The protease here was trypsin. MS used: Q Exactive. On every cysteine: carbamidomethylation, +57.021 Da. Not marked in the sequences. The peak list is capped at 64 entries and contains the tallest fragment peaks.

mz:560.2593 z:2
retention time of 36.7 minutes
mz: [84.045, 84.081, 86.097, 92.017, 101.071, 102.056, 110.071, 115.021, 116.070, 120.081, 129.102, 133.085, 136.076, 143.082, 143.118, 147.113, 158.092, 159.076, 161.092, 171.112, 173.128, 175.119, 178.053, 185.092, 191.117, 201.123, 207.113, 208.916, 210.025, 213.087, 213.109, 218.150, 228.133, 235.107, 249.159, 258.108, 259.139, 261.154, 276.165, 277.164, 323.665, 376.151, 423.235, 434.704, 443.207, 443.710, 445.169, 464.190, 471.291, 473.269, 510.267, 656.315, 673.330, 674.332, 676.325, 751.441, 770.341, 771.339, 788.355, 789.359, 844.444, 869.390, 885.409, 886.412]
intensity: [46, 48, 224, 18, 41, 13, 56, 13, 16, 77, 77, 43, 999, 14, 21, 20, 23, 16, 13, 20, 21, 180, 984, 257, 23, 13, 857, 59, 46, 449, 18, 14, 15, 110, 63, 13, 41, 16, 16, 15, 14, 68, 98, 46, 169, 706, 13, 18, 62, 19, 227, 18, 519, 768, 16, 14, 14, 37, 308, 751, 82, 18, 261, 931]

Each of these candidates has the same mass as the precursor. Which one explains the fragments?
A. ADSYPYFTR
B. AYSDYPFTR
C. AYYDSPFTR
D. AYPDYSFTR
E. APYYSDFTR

Select D (AYPDYSFTR). Matched b and y fragment ions: 3 for A, 6 for B, 6 for C, 9 for D and 4 for E.

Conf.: near certain
Fragment matches:
- Imm-Y, 136.08
- a2, 207.11
- y5, 673.33
- y6, 788.36
- y7, 885.41
- y4, 510.27
- y1, 175.12
- y7(2+), 443.21
- b2, 235.11
- y3, 423.24
- Imm-F, 120.08
- int. YPD, 376.15
- y2-17, 259.14
- y1-17, 158.09
- y2, 276.17
- y6-18, 770.34